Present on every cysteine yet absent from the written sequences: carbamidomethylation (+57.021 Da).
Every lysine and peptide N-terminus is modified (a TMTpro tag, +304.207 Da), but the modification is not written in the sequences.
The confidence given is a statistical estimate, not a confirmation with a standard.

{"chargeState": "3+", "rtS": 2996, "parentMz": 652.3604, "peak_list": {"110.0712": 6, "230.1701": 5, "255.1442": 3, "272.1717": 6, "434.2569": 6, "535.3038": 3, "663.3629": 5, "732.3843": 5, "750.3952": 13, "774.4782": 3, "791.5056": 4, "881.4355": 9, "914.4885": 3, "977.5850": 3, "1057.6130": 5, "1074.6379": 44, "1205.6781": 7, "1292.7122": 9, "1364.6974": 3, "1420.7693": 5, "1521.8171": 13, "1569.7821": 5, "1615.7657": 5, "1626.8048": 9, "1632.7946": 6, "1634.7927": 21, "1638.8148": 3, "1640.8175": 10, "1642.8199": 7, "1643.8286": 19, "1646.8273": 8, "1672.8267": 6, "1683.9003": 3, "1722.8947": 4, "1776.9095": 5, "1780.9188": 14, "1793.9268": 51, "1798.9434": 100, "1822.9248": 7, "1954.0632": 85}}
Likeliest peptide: ETQSMPWSKPR
Match probability: 99%
Mods: only the fixed ones | Elemental formula: C74[13C]14H141N19[15N]4O24S | Monoisotopic mass: 1954.0592 Da | Precursor error: +0.1 ppm | Cleavages seen: 8 of 10 | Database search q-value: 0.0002 | Order not fixed by the main ion series: S8-K9, P10-R11
Peak annotations:
255.14	y2-NH3+
272.17	y2+
434.26	b1+
535.30	b2+
663.36	b3+
732.38	b4-H2O+
750.40	b4+
774.48	y4-NH3+
791.51	y4+
881.44	b5+
977.59	y5+
1057.61	y6-NH3+
1074.64	y6+
1205.68	y7+
1292.71	y8+
1420.77	y9+
1521.82	y10+
1683.90	b9+

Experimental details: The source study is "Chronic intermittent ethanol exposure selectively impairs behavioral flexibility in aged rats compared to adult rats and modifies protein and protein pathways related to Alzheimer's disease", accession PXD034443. The sample material stems from Rattus norvegicus. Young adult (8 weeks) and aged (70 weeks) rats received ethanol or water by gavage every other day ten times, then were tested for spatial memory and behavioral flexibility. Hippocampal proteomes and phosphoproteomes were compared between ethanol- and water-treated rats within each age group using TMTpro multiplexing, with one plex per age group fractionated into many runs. Sample details: material: hippocampus; time: young adult (8 weeks old at start); tmt mix: ethanol gavage and water gavage rats; fraction: 10. Cleaved with trypsin. The data come from Q Exactive HF.